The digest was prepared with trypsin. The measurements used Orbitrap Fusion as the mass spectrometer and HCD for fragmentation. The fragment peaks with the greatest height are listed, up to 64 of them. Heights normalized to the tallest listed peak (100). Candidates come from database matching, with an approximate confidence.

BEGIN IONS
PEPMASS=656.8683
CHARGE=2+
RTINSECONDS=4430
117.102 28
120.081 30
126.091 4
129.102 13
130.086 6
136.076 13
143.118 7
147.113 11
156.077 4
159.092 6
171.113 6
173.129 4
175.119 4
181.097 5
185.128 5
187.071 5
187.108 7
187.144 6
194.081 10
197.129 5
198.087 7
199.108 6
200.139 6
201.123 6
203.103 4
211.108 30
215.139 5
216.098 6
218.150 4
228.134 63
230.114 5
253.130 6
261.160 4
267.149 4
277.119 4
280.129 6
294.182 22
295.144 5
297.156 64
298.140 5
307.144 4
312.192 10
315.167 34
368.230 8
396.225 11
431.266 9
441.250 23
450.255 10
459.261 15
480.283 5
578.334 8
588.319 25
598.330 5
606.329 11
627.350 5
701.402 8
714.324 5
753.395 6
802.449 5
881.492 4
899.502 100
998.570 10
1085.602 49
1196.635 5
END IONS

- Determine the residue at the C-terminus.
  Lysine (K)

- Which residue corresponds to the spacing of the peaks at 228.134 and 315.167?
  gap=87.033; residue=serine (S); residue mass=87.032

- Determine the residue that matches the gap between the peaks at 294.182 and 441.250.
  For a gap of 147.068, the match is phenylalanine (F), with residue mass 147.068.

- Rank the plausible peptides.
  VQSVPTLFFFK
Match confidence: 99%
Alternatives: none in contention

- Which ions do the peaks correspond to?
  y1+ (147.113), y2+ (294.182), y3+ (441.250), y4+ (588.319), y5+ (701.402), y6+ (802.449), y7+ (899.502), y7++ (450.255), y8+ (998.570), y9+ (1085.602), b2+ (228.134), b3+ (315.167), y1-H2O+ (129.102), y1-NH3+ (130.086), y7-H2O+ (881.492), y10-NH3+ (1196.635), y10-H2O++ (598.330), b2-NH3+ (211.108), b3-H2O+ (297.156), b3-NH3+ (298.140), b4-H2O+ (396.225), a2+ (200.139), int. PT-CO (171.113), int. PT-H2O (181.097), int. SV (187.108), int. TL-CO (187.144), int. VP (197.129), int. QS-H2O (198.087), int. PT (199.108), int. TL (215.139), int. QS (216.098), int. LF (261.160), int. FF-CO (267.149), int. FF (295.144), int. PTL (312.192), int. PTLF (459.261), int. PTLFF (606.329), int. PTLFFF (753.395), Imm-F (120.081)

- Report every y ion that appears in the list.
  y1, y2, y3, y4, y5, y6, y7, y8 and y9.

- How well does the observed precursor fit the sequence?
  A theoretical m/z of 656.8686 puts the error at -0.5 ppm.

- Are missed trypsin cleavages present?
  The peptide contains none.